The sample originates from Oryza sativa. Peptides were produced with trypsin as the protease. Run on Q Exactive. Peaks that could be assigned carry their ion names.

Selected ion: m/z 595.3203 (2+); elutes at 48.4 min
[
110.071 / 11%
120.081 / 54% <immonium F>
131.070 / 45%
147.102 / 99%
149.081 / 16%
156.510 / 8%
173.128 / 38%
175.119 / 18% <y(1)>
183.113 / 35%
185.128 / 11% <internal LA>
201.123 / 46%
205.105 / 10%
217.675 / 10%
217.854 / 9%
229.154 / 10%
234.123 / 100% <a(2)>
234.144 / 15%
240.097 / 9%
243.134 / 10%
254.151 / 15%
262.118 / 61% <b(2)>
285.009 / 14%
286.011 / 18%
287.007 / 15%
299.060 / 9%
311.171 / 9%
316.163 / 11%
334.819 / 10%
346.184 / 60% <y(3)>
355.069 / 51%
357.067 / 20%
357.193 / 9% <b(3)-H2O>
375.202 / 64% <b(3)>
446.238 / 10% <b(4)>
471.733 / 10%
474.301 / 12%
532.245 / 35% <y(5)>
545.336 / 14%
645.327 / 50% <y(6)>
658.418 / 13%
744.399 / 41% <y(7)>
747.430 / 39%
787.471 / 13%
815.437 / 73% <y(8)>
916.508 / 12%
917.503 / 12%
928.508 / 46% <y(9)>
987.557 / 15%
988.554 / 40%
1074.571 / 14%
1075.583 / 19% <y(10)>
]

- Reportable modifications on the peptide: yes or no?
  No, none to report.

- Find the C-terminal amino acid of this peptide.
  That is arginine (R).

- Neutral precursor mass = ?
  Result 1188.626 Da; calc: (m/z − 1.00728) × 2.

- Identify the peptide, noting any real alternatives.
  * NFLAVLADNGR - confident, 99%

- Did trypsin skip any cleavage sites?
  Missed cleavages: none.